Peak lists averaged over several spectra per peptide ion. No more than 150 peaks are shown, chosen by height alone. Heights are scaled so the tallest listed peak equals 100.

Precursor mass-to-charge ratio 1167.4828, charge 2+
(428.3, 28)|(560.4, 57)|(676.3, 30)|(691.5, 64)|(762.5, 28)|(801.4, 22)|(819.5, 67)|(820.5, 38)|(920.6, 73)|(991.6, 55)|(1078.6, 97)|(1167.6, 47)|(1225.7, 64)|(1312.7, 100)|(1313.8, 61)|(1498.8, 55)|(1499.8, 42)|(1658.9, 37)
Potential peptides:
- DQGSC[Carbamidomethyl]GAC[Carbamidomethyl]WSFSATGAMEGINK (0.99)
Mods: carbamidomethylation on C5 and carbamidomethylation on C8; Elemental formula: C95H144N28O35S3; Bond coverage: 11 of 21
Assignments:
| m/z | ion |
|---|---|
| 560.4 | y_5 |
| 676.3 | b_7 |
| 691.5 | y_6 |
| 762.5 | y_7 |
| 801.4 | y_8-H2O |
| 819.5 | y_8 |
| 820.5 | y_8 iso1 |
| 920.6 | y_9 |
| 991.6 | y_10 |
| 1078.6 | y_11 |
| 1225.7 | y_12 |
| 1312.7 | y_13 |
| 1313.8 | y_13 iso1 |
| 1498.8 | y_14 |
| 1499.8 | y_14 iso1 |
| 1658.9 | y_15 |

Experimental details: Derived from Zea mays. Fragmentation used: HCD. The fragment scans are low resolution (about ±0.5 m/z).